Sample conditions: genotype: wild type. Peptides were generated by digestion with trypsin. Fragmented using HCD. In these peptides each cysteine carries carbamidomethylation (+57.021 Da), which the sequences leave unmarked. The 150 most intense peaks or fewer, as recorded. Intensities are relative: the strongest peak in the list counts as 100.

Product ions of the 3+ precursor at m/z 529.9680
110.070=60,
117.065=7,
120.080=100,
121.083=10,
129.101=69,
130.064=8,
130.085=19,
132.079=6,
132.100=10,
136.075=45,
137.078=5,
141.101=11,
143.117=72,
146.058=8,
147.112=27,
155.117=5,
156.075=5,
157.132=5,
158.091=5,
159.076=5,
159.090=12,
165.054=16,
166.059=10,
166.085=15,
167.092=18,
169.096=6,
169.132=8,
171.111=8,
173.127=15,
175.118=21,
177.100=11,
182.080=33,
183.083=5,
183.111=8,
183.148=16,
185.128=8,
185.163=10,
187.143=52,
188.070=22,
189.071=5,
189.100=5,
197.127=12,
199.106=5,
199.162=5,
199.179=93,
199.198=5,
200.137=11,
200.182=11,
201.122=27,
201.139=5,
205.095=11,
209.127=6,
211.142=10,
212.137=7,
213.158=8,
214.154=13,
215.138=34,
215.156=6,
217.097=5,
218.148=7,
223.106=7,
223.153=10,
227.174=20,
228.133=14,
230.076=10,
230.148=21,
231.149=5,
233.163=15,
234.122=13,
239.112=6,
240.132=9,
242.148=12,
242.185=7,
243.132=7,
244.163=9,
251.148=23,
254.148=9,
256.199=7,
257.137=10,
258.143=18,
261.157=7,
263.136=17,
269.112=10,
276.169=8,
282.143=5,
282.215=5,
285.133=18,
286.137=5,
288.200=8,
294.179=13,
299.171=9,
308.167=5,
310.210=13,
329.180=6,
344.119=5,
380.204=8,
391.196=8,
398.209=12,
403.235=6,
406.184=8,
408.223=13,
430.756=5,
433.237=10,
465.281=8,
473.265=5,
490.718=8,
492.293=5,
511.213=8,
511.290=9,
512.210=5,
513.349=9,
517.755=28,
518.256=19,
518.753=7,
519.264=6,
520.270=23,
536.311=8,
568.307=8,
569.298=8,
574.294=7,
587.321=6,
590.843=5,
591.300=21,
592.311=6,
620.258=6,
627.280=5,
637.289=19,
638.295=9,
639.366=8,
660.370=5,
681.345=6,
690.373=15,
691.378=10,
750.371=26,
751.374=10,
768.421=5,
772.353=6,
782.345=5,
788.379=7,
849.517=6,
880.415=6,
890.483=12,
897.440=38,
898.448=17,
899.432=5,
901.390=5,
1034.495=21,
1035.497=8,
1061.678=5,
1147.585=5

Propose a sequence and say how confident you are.
LLTIIHFINDNFK
Assignment confidence: 99%

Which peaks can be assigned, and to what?
ion	m/z
y1	147.112
y2	294.179
y3	408.223
y5	637.289
y6	750.371
y7	897.440
y8	1034.495
y8^2	517.755
y9	1147.585
y9^2	574.294
b2	227.174
y1-H2O	129.101
y1-NH3	130.085
y2-H2O	276.169
y3-NH3	391.196
y5-NH3	620.258
y7-NH3	880.415
b3-H2O	310.210
a2	199.179
internal-NDN	344.119
internal-TIIH	465.281
immonium H	110.070
immonium F	120.080
immonium F M+1	121.083
a2 M+1	200.182
y8^2 M+1	518.256
y8^2 M+2	518.753
y5 M+1	638.295
y6 M+1	751.374
y7 M+1	898.448
y8 M+1	1035.497

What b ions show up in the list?
b2.

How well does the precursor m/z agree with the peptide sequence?
The calculated m/z comes out at 529.9680, for an error of +0.1 ppm.